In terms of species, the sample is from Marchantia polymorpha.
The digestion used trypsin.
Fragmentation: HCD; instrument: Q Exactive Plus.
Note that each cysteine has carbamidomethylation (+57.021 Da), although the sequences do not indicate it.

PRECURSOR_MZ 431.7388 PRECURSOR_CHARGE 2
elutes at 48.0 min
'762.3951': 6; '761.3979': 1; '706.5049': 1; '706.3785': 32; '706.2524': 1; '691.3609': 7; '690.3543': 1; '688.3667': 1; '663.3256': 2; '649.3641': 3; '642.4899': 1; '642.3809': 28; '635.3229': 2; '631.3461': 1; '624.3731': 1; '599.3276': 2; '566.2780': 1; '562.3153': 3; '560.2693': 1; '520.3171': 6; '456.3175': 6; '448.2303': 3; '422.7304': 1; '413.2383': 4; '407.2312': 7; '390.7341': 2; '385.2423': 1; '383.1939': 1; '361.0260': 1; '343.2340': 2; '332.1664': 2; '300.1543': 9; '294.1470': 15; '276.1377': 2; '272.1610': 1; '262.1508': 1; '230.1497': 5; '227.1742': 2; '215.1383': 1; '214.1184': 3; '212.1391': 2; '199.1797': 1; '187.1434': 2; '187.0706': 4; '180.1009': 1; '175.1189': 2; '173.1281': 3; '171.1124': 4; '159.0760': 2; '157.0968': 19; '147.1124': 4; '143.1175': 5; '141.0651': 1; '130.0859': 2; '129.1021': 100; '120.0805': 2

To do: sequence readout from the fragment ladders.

Converting the precursor at m/z 431.7388 (2+) to neutral mass gives 861.463 Da.

y series from the C-terminal end, starting value H2O + H+ (19.018):
y1 147.1124: +128.0946 = K
y2 294.1470: +147.0346 = M(+15.99)
y3 407.2312: +113.0842 = L/I
y4 520.3171: +113.0859 = L/I
y ion 706.3785: +186.0614 = a gap that fits W, or A + D, or E + G (order open)
Step from the final y ion to the whole peptide (MH+): 156.09 = a gap that fits R, or G + V (order open)

b series | from N-terminus | start H+ (1.007):
b ion 157.0968: +156.0895 = a gap that fits R, or G + V (order open)
b ion 214.1184: +57.0216 = G

From b 214.1184, y 520.3171 and the neutral mass: 129.04 = E

Together the steps give [156.0895]GELLM(+15.99)K, with each open stretch written as its mass. L stands for leucine or isoleucine, which have the same mass.

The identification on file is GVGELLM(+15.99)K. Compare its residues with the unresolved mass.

- GV: calculated 156.090, observed 156.0895
Peptide mass: 861.463 Da (calculated).

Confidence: 99%
Interpreted peaks: 129.1021 (a2), 130.0859 (y1-NH3), 147.1124 (y1), 157.0968 (b2), 159.0760 (internal GE-CO), 187.0706 (internal GE), 199.1797 (internal LL-CO), 214.1184 (b3), 227.1742 (internal LL), 230.1497 (y2-CH4SO), 276.1377 (y2-H2O), 294.1470 (y2), 300.1543 (internal GEL), 343.2340 (y3-CH4SO), 407.2312 (y3), 413.2383 (internal GELL), 422.7304 (parent-H2O^2+), 456.3175 (y4-CH4SO), 520.3171 (y4), 631.3461 (y5-H2O), 642.3809 (y6-CH4SO), 688.3667 (y6-H2O), 706.3785 (y6)